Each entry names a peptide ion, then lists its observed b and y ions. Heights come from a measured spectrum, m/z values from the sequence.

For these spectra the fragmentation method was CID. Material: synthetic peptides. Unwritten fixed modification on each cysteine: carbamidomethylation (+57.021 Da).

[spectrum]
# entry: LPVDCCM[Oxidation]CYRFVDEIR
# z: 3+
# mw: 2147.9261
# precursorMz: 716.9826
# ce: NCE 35
m/z (Th) | Relative intensity | ion
288.203 | 250 | y2
310.213 | 23 | b3
417.246 | 159 | y3
425.239 | 45 | b4
467.759 | 23 | y7 2+
549.291 | 23 | y8 2+
629.306 | 45 | y9 2+
631.341 | 68 | y5
686.269 | 68 | b10 2+
702.824 | 45 | y10 2+
778.409 | 45 | y6
782.839 | 68 | y11 2+
809.338 | 45 | b12 2+
862.854 | 250 | y12 2+
866.851 | 272 | b13 2+
920.368 | 999 | y13 2+
931.372 | 386 | b14 2+
969.902 | 818 | y14 2+
1018.428 | 250 | y15 2+

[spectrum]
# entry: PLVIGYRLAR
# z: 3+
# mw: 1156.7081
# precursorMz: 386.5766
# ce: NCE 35
m/z (Th) | Relative intensity | ion
211.144 | 70 | b2
310.213 | 20 | b3
368.217 | 60 | y6 2+
424.759 | 130 | y7 2+
474.293 | 999 | y8 2+
530.835 | 390 | y9 2+

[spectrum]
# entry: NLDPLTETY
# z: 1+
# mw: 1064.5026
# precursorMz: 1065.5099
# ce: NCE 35
m/z (Th) | Relative intensity | ion
343.161 | 20 | b3
440.214 | 20 | b4
513.219 | 20 | y4
553.298 | 80 | b5
626.303 | 10 | y5
654.346 | 210 | b6
723.356 | 909 | y6
783.388 | 999 | b7
838.383 | 190 | y7
884.436 | 879 | b8
951.467 | 20 | y8

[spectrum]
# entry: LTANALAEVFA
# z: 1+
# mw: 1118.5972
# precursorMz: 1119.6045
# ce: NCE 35
m/z (Th) | Relative intensity | ion
471.256 | 30 | b5
536.271 | 10 | y5
584.340 | 60 | b6
649.356 | 40 | y6
655.377 | 80 | b7
720.393 | 30 | y7
784.420 | 170 | b8
834.436 | 30 | y8
883.488 | 959 | b9
905.473 | 30 | y9
1006.520 | 230 | y10
1030.557 | 999 | b10

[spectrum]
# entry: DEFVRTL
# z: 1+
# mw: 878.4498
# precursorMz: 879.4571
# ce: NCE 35
m/z (Th) | Relative intensity | ion
389.251 | 10 | y3
392.145 | 80 | b3
488.319 | 20 | y4
491.214 | 20 | b4
635.388 | 340 | y5
647.315 | 160 | b5
748.362 | 120 | b6
764.430 | 999 | y6

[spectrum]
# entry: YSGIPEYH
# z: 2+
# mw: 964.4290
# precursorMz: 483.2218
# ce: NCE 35
m/z (Th) | Relative intensity | ion
156.077 | 190 | y1
251.103 | 110 | b2
308.124 | 60 | b3
319.140 | 30 | y2
358.174 | 10 | y6 2+
401.690 | 20 | y7 2+
421.208 | 430 | b4
448.183 | 100 | y3
518.261 | 20 | b5
545.235 | 999 | y4
647.304 | 40 | b6
658.320 | 40 | y5
715.341 | 260 | y6
802.373 | 40 | y7
810.367 | 150 | b7

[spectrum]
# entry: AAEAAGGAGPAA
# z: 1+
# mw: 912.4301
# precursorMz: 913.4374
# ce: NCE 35
m/z (Th) | Relative intensity | ion
315.166 | 60 | y4
386.203 | 40 | y5
443.225 | 130 | y6
471.220 | 20 | b6
500.246 | 380 | y7
528.241 | 60 | b7
571.283 | 210 | y8
599.278 | 759 | b8
642.321 | 140 | y9
656.300 | 679 | b9
753.353 | 210 | b10
771.363 | 160 | y10
824.390 | 999 | b11
842.400 | 320 | y11

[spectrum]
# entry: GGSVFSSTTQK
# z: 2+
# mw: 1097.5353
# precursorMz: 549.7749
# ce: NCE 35
m/z (Th) | Relative intensity | ion
202.082 | 20 | b3
275.171 | 20 | y2
282.653 | 230 | y5 2+
301.151 | 140 | b4
376.219 | 180 | y3
399.703 | 20 | y7 2+
448.219 | 180 | b5
449.237 | 90 | y8 2+
477.267 | 290 | y4
492.753 | 120 | y9 2+
521.264 | 10 | y10 2+
535.251 | 100 | b6
564.299 | 280 | y5
622.283 | 100 | b7
651.331 | 559 | y6
723.331 | 70 | b8
798.399 | 999 | y7
824.378 | 30 | b9
897.468 | 60 | y8
952.437 | 110 | b10

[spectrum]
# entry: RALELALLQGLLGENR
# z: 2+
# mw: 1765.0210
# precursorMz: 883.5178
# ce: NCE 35
m/z (Th) | Relative intensity | ion
289.162 | 359 | y2
341.230 | 51 | b3
440.784 | 77 | b8 2+
470.272 | 512 | b4
475.226 | 128 | y4
504.814 | 26 | b9 2+
533.324 | 154 | b10 2+
583.356 | 102 | b5
588.310 | 179 | y5
589.866 | 51 | b11 2+
648.885 | 51 | y12 2+
654.393 | 230 | b6
674.919 | 77 | b13 2+
701.394 | 102 | y6
739.440 | 435 | b14 2+
758.416 | 384 | y7
767.477 | 487 | b7
769.949 | 51 | y14 2+
805.467 | 26 | y15 2+
886.474 | 26 | y8
999.558 | 333 | y9
1008.620 | 435 | b9
1065.641 | 256 | b10
1112.642 | 307 | y10
1178.726 | 384 | b11
1183.679 | 435 | y11
1291.810 | 435 | b12
1296.763 | 948 | y12
1348.831 | 230 | b13
1425.806 | 128 | y13
1477.874 | 999 | b14
1538.890 | 154 | y14
1591.917 | 282 | b15
1609.927 | 333 | y15

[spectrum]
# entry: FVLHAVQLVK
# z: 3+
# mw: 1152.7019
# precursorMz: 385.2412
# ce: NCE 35
m/z (Th) | Relative intensity | ion
147.113 | 10 | y1
247.144 | 90 | b2
249.147 | 20 | b4 2+
329.218 | 10 | y6 2+
334.200 | 20 | b6 2+
359.265 | 20 | y3
398.229 | 70 | b7 2+
454.771 | 999 | b8 2+
487.324 | 40 | y4
497.287 | 10 | b4
504.305 | 150 | b9 2+
586.392 | 20 | y5
657.429 | 60 | y6

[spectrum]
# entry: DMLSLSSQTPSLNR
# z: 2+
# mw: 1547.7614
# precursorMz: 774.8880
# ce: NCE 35
m/z (Th) | Relative intensity | ion
247.075 | 32 | b2
289.162 | 53 | y2
360.159 | 53 | b3
402.246 | 42 | y3
447.191 | 84 | b4
451.738 | 11 | y8 2+
489.278 | 53 | y4
495.254 | 11 | y9 2+
551.796 | 32 | y10 2+
560.275 | 200 | b5
586.331 | 999 | y5
595.312 | 63 | y11 2+
647.307 | 126 | b6
651.854 | 126 | y12 2+
687.378 | 568 | y6
717.375 | 368 | y13 2+
734.339 | 168 | b7
815.437 | 147 | y7
862.398 | 168 | b8
902.469 | 263 | y8
963.445 | 484 | b9
989.501 | 547 | y9
1060.498 | 74 | b10
1102.585 | 116 | y10
1147.530 | 32 | b11
1189.617 | 116 | y11
1260.614 | 63 | b12
1302.701 | 21 | y12
1374.657 | 53 | b13

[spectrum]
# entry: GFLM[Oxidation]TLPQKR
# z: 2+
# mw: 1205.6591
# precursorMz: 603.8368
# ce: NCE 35
m/z (Th) | Relative intensity | ion
175.119 | 30 | y1
205.097 | 50 | b2
303.214 | 30 | y2
318.181 | 140 | b3
321.208 | 20 | y5 2+
371.732 | 10 | y6 2+
431.272 | 40 | y3
445.250 | 180 | y7 2+
465.217 | 60 | b4
501.792 | 539 | y8 2+
528.325 | 999 | y4
566.264 | 50 | b5
575.326 | 50 | y9 2+
641.409 | 200 | y5
679.348 | 80 | b6
742.457 | 360 | y6
776.401 | 10 | b7
889.492 | 180 | y7
904.460 | 10 | b8
1002.576 | 30 | y8
1032.555 | 20 | b9

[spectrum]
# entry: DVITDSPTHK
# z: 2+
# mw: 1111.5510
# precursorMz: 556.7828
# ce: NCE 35
m/z (Th) | Relative intensity | ion
215.103 | 300 | b2
284.172 | 30 | y2
328.187 | 140 | b3
342.669 | 10 | y6 2+
385.219 | 20 | y3
393.193 | 60 | y7 2+
429.234 | 90 | b4
449.735 | 999 | y8 2+
482.272 | 100 | y4
483.730 | 20 | b9 2+
499.269 | 70 | y9 2+
544.261 | 40 | b5
569.304 | 220 | y5
631.293 | 40 | b6
684.331 | 320 | y6
785.379 | 819 | y7
898.463 | 300 | y8
966.453 | 60 | b9

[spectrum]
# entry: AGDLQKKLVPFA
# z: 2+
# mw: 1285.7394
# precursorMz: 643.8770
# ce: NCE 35
m/z (Th) | Relative intensity | ion
237.123 | 40 | y2
244.093 | 40 | b3
334.176 | 430 | y3
357.177 | 30 | b4
401.763 | 10 | y7 2+
433.245 | 50 | y4
465.792 | 10 | y8 2+
477.293 | 20 | b9 2+
485.235 | 50 | b5
522.334 | 130 | y9 2+
525.819 | 30 | b10 2+
546.329 | 20 | y5
579.848 | 80 | y10 2+
599.353 | 190 | b11 2+
608.358 | 100 | y11 2+
613.330 | 50 | b6
674.424 | 60 | y6
741.425 | 40 | b7
802.519 | 100 | y7
854.509 | 80 | b8
930.577 | 40 | y8
953.578 | 999 | b9
1043.661 | 20 | y9